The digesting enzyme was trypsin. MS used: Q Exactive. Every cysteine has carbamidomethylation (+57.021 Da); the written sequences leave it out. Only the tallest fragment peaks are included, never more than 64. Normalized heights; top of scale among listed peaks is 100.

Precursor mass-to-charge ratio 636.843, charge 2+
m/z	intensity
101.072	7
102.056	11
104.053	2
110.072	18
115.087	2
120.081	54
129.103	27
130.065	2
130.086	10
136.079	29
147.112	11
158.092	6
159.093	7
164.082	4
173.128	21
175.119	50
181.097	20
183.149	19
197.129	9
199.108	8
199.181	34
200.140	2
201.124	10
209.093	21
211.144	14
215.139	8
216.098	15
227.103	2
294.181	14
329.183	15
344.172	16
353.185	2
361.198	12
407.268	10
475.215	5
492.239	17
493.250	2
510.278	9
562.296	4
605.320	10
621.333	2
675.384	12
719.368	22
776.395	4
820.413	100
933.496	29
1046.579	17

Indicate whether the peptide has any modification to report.
No.

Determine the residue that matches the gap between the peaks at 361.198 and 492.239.
The interval measures 131.041 and matches methionine (M), residue mass 131.040.

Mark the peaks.
y1 +R 175.119; y2 +W 361.198; y3 +M 492.239; y4 +I 605.320; y5 +N 719.368; y6 +T 820.413; y7 +I 933.496; y8 +L 1046.579; b2 +EP 227.103; y1-NH3 158.092; y2-NH3 344.172; y3-NH3 475.215; b2-H2O 209.093; a1 102.056; a2 199.108; int PL-CO 183.149; int IT-H2O 197.129; int PL 211.144; int IT 215.139; int TN 216.098; int ITN 329.183; M immonium 104.053; W immonium 159.093

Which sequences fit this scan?
EPLITNIMWR
Estimated confidence: 99%

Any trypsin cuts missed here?
No.

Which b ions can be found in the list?
b2.

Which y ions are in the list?
y1, y2, y3, y4, y5, y6, y7 and y8.